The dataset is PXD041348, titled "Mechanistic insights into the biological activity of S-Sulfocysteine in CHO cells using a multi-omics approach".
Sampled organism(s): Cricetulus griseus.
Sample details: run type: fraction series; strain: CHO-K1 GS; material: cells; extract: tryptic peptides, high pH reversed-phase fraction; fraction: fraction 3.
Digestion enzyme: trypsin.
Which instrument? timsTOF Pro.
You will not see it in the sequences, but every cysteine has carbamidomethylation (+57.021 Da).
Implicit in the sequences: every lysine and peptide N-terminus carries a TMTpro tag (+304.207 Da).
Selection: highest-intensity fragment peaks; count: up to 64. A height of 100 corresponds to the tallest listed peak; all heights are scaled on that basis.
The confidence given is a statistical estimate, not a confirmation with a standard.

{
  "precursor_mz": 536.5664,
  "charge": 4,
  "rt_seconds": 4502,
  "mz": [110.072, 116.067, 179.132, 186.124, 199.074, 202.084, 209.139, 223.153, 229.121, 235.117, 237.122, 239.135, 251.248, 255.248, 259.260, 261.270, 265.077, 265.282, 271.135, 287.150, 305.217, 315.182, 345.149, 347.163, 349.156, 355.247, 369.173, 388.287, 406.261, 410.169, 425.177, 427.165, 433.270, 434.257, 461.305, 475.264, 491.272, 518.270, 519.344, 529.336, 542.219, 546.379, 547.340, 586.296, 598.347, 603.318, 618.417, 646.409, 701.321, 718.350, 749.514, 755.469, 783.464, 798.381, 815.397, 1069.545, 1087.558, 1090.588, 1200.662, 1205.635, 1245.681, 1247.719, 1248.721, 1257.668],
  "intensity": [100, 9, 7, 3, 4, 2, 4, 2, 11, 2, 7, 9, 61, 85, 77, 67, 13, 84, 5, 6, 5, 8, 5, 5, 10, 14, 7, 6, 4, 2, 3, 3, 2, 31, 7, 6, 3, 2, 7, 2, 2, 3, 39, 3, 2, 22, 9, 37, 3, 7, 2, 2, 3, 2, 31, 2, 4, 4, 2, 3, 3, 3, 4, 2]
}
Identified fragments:
110.072 → imm. H
547.340 → b2+
646.409 → b3+
815.397 → y7+
434.257 → b1+
603.318 → y5+
618.417 → a3+
718.350 → y6+
519.344 → a2+
475.264 → y4+
305.217 → whole tag
406.261 → a1+
1248.721 → y8+ isotope
586.296 → y5-NH3+
783.464 → b4+
1247.719 → y8+
701.321 → y6-NH3+
529.336 → b2-H2O+
542.219 → internal PDQSN
798.381 → y7-NH3+
755.469 → a4+
Peptide call: ELVHIKPDQSNVR [99%]
Calculated mass: 2142.2406 Da; Explained intensity: 37%; Bonds covered: 9 of 12; Measured neutral mass: 2142.236 Da; Stretches of unproven order: S10-R13